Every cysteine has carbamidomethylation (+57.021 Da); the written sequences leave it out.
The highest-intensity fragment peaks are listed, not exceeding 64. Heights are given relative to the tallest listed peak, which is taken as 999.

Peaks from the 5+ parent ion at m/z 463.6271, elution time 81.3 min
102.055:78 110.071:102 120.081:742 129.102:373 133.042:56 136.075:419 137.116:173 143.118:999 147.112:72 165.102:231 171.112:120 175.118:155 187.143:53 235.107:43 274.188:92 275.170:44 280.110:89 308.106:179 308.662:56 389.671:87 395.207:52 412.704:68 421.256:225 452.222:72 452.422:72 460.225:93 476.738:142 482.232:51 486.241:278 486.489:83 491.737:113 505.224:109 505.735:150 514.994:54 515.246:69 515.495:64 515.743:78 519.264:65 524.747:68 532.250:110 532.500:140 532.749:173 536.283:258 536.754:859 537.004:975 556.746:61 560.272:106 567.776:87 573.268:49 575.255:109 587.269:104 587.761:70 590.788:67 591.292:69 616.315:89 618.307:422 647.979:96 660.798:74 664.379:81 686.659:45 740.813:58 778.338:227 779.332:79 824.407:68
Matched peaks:
immonium E: 102.06
immonium H: 110.07
immonium F: 120.08
immonium C(cam): 133.04
immonium Y: 136.08
a2+: 143.12
b2+: 171.11
y1+: 175.12
y2+: 274.19
y6++: 412.70
y3+: 421.26
y17^5: 452.22
y17^5 M+1: 452.42
precursor-NH3^5: 460.23
y7++: 486.24
y4+: 536.28
y8++: 567.78
b10++: 590.79
b10++ M+1: 591.29
y14+++: 647.98
y5+: 664.38
y6+: 824.41
Interpretation: GLSDKQREEHYFCKDFVR
Estimated confidence: 99%
Modified residues: only the fixed ones
Calculated mass: 2313.0960 Da
Backbone bonds with an ion: 11 of 17
From protein: ADP-ribose glycohydrolase MACROD1 (MACROD1, Q9BQ69)
Protein positions: 104-121
Organism: Homo sapiens
Precursor neutral mass: 2313.099 Da
Stretches of unproven order: S3-D4, K5-H10

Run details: organism=Homo sapiens. Sample details: material: prostate tissue (FFPE radical prostatectomy); extract: whole cell protein extract, SAX fractionated; method: Super-SILAC spike-in reference, Q Exactive. The proteins were cleaved with trypsin. Peptide fragmentation: HCD.